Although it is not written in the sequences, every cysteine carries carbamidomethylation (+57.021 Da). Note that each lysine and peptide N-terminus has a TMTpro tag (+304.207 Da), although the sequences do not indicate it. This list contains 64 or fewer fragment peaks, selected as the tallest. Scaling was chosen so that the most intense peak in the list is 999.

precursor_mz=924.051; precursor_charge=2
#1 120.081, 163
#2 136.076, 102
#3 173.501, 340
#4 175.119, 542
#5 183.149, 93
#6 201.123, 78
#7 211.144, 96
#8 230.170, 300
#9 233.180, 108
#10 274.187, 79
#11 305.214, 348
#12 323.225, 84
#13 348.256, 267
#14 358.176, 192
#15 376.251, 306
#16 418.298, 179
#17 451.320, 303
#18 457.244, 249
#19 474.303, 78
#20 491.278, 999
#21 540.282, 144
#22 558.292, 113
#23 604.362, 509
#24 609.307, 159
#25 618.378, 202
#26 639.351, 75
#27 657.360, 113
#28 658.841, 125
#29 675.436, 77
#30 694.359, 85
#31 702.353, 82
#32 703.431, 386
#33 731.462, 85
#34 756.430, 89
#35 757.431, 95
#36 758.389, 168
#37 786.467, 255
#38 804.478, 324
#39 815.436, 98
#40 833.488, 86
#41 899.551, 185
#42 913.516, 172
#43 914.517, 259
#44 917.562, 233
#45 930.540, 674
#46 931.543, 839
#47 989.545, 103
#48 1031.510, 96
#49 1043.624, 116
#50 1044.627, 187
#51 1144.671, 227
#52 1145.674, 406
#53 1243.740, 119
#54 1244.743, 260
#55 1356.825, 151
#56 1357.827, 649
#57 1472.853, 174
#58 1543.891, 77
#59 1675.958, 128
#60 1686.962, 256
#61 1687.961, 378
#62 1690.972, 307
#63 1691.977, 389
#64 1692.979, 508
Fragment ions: 175.119 is y1+ +R; 274.187 is y2+ +V; 474.303 is y4+ +TV; 833.488 is y7+ +PYV; 930.540 is y8+ +P; 1043.624 is y9+ +L; 1144.671 is y10+ +T; 1243.740 is y11+ +V; 1356.825 is y12+ +L; 376.251 is b1+ +A; 491.278 is b2+ +D; 604.362 is b3+ +L; 703.431 is b4+ +V; 804.478 is b5+ +T; 917.562 is b6+ +L; 913.516 is y8-NH3+; 786.467 is b5-H2O+; 899.551 is b6-H2O+; 348.256 is a1+; 675.436 is a4+; 358.176 is internal PPY; 457.244 is internal PPYV; 558.292 is internal PPYVT; 657.360 is internal PPYVTV; 136.076 is imm. Y; 305.214 is cleaved tag
ID: ADLVTLPPYVTVVR (prob. 99%)
PTMs: only the fixed ones; Formula: C80[13C]7H144N18[15N]2O23; Calculated monoisotopic mass: 1846.0889 Da; Explained intensity: 46%; Bond coverage: 10 of 13; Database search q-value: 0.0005; Measured neutral mass: 1846.087 Da; Order not shown by the fragments: P8-V10, T11-V12

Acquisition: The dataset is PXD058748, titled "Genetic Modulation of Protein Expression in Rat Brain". The biological material was derived from Rattus norvegicus. Sample conditions: material: whole brain. Proteins were digested with trypsin. Recorded with HCD fragmentation (instrument: Orbitrap Fusion).